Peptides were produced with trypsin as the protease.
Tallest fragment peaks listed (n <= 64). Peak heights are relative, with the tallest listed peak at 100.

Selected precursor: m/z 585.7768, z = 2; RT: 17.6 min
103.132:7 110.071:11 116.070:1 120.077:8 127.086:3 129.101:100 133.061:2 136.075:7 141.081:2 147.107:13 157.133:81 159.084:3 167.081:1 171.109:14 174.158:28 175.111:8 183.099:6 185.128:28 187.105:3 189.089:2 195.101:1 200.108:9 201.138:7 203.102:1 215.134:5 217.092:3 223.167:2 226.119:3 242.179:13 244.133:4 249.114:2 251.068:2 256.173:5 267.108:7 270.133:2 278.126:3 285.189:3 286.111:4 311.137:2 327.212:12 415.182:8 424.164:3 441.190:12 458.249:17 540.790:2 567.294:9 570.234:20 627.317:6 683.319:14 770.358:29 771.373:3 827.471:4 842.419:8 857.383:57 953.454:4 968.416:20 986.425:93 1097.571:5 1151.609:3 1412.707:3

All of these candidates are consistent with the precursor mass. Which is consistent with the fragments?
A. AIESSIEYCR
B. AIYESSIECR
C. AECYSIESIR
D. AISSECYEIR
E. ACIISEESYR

The answer is A.

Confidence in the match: 0.99
Peak identities:
immonium Y 136.075
a2 157.133
b2 185.128
y2 278.126
y3-NH3 424.164
y3 441.190
y4 570.234
y5 683.319
y7 857.383
y8-H2O 968.416
y8 986.425